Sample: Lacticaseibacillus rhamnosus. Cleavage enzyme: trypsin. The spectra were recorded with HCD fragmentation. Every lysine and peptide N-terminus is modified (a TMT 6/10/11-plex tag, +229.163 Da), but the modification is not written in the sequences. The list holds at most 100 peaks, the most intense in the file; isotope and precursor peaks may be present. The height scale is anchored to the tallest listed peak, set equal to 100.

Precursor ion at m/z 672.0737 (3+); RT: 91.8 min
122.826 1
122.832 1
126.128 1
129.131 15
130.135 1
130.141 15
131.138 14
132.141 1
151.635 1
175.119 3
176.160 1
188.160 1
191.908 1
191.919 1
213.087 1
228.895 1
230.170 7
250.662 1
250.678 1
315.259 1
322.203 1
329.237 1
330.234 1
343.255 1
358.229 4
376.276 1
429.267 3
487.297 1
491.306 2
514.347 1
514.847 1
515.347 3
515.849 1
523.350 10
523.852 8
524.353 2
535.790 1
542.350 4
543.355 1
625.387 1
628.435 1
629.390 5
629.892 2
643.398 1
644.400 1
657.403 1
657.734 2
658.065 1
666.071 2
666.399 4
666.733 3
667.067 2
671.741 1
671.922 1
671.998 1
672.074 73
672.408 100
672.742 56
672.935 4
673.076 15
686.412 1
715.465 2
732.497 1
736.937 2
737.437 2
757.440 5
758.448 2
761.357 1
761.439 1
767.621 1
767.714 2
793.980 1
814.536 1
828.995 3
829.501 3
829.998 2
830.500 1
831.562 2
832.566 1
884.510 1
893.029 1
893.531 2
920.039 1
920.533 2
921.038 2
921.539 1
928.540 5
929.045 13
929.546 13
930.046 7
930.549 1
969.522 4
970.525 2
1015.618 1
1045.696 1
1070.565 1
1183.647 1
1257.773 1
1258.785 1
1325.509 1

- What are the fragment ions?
  175.12 is y1 +R, 732.50 is y4 +SIK, 831.56 is y5 +V, 1045.70 is y7 +TI, 523.35 is y7(2+), 1257.77 is y9 +PD, 629.39 is y9(2+), 686.41 is y10(2+) +N, 736.94 is y11(2+) +T, 829.00 is y13(2+) +AI, 358.23 is b1 +Q, 429.27 is b2 +A, 542.35 is b3 +I, 643.40 is b4 +T, 757.44 is b5 +N, 969.52 is b7 +PD, 1070.57 is b8 +T, 1183.65 is b9 +I, 515.35 is y2-17, 628.44 is y3-17, 715.47 is y4-17, 814.54 is y5-17, 625.39 is b4-18, 330.23 is a1, 666.07 is prec-18(3+), 666.40 is prec-17(3+), 672.07 is prec(3+), 213.09 is internal-PD, 230.17 is cleaved tag, 126.13 is reporter, 129.13 is reporter, 130.14 is reporter, 130.14 is reporter, 131.14 is reporter, 132.14 is reporter isotope, 523.85 is y7(2+) isotope, 524.35 is y7(2+) 2nd isotope, 543.36 is b3 isotope, 629.89 is y9(2+) isotope, 644.40 is b4 isotope, 666.73 is prec-17(3+) isotope, 667.07 is prec-17(3+) 2nd isotope, 672.41 is prec(3+) isotope, 672.74 is prec(3+) 2nd isotope, 673.08 is prec(3+) 3rd isotope, 737.44 is y11(2+) isotope, 758.45 is b5 isotope, 829.50 is y13(2+) isotope, 830.00 is y13(2+) 2nd isotope, 830.50 is y13(2+) 3rd isotope, 832.57 is y5 isotope, 970.53 is b7 isotope, 1258.79 is y9 isotope

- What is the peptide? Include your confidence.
  QAITNPDTIVSIKR
Estimated probability: 99%
Alternative assignments: none close